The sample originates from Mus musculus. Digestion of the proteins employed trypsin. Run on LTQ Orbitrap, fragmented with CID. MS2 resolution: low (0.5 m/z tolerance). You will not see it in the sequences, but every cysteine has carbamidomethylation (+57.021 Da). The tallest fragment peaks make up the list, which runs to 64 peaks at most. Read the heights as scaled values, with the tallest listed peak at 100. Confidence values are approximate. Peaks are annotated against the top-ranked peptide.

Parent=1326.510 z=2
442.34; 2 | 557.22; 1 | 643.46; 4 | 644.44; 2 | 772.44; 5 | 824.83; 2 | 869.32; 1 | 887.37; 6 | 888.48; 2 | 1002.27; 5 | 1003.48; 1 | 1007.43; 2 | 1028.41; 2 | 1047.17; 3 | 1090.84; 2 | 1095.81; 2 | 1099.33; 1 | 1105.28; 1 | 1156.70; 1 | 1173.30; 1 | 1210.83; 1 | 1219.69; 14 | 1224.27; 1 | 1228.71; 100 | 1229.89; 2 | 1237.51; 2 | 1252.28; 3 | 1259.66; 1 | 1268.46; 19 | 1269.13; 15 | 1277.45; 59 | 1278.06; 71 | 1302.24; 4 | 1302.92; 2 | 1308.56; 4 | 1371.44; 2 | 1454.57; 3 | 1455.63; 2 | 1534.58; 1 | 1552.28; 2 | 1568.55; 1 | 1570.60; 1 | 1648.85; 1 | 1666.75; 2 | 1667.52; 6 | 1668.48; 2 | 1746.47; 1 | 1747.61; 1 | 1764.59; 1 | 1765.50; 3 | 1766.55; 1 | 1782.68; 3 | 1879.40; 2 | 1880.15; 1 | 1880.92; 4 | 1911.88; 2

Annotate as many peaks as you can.
442.34,y4
643.46,y6
772.44,y7
887.37,y8
1002.27,y9
1765.50,b14
1880.92,b15
1252.28,y11-98
1666.75,y14-98
1667.52,b14-98
1782.68,b15-98
1911.88,b16-98
1277.45,precursor-98^2+
1668.48,b14-98 13C
1766.55,b14 13C

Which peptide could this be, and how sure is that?
* (pyro)-QFSVQAEDERES(ph)T(ph)DDESNPLGR (prob. 0.98)

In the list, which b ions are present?
b14 and b15.

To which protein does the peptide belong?
E3 ubiquitin-protein ligase TRIP12 (Trip12, G5E870), residues 1398 to 1419.

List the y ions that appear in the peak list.
y4, y6, y7, y8 and y9.

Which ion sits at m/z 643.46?
Peak m/z 643.46 -> y6: the last 6 residues (SNPLGR), charge 1+.